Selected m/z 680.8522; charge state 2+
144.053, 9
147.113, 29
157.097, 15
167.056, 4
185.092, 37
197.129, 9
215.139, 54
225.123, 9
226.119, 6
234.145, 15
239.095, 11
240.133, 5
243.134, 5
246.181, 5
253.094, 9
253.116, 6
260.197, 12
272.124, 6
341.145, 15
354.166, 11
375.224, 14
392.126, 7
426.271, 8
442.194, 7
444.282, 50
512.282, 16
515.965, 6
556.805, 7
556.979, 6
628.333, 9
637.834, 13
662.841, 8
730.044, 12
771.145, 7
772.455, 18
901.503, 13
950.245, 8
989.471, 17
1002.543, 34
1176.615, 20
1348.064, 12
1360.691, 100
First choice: SPSSTESLQPTVK [0.99]
Modified residues: none
Elemental formula: C57H97N15O23
Monoisotopic mass: 1359.6882 Da
Explained intensity: 55%
Backbone bonds with an ion: 8 of 12
Source protein: Zinc finger protein 318 (Znf318, Q99PP2)
Observed mass: 1359.690 Da
Stretches of unproven order: S1-P2, S7-Q9, P10-T11
Ions assigned: 1360.691 -> precursor, 444.282 -> y4, 185.092 -> b2, 1002.543 -> y9, 147.113 -> y1, 1176.615 -> y11, 772.455 -> y7, 341.145 -> b4-H2O, 157.097 -> a2, 901.503 -> y8, 628.333 -> y12-H2O 2+, 426.271 -> y4-H2O, 442.194 -> b5-H2O, 272.124 -> b3, 246.181 -> y2

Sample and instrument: Sample species: Mus musculus. Sample conditions: material: RNA pull-down eluate from differentiated neuronal cell lysate; extract: desthiobiotinylated RNA affinity purification. Proteolysis was carried out with trypsin. The instrument in this experiment was Q Exactive HF. Charge deconvolution was applied to those fragments whose charge was readable.